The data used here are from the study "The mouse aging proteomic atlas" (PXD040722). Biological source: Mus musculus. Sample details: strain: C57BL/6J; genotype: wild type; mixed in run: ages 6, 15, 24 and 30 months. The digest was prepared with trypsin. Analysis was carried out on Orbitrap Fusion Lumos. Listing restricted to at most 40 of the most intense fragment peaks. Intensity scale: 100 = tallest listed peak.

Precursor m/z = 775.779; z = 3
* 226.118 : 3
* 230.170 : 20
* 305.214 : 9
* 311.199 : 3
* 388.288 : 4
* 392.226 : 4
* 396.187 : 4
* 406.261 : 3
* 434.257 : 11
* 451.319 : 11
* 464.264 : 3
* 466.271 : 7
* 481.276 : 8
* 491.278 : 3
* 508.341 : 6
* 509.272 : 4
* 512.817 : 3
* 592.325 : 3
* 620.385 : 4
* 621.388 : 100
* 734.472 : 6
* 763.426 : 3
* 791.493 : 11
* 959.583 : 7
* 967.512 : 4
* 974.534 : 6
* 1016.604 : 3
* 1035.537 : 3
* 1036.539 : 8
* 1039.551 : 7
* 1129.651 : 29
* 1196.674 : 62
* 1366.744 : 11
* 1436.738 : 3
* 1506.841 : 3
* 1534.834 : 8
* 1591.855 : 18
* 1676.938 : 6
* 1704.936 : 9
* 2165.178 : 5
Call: (tmtpro)-EGTK(tmtpro)GDP(ox)GPAGLP(ox)GK(tmtpro) (confidence 90%)
Mods: a TMTpro tag on the N-terminus, a TMTpro tag on K4, oxidation on P7, oxidation on P13 and a TMTpro tag on K15; Formula: C83[13C]21H172N20[15N]6O32; Theoretical neutral mass: 2324.3158 Da; Bond coverage: 12 of 14; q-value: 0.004; Protein match: Collagen alpha-1(V) chain (Col5a1, O88207); Protein positions: 1035-1049; Protein's organism: Mus musculus; Measured neutral mass: 2324.315 Da
Peaks accounted for:
y1 +K(tmtpro) 451.319
y2 +G 508.341
y3 +P(ox) 621.388
y3²⁺ 311.199
y4 +L 734.472
y5 +G 791.493
y7 +PA 959.583
y8 +G 1016.604
y9 +P(ox) 1129.651
b1 +(tmtpro)-E 434.257
b2 +G 491.278
b3 +T 592.325
b4²⁺ +K(tmtpro) 512.817
b6 +GD 1196.674
b8 +P(ox)G 1366.744
b10 +PA 1534.834
b11 +G 1591.855
b12 +L 1704.936
a1 406.261
a10 1506.841
a12 1676.938
internal GPA 226.118
internal P(ox)GPAG 396.187
internal P(ox)GPAGL 509.272
whole tag 305.214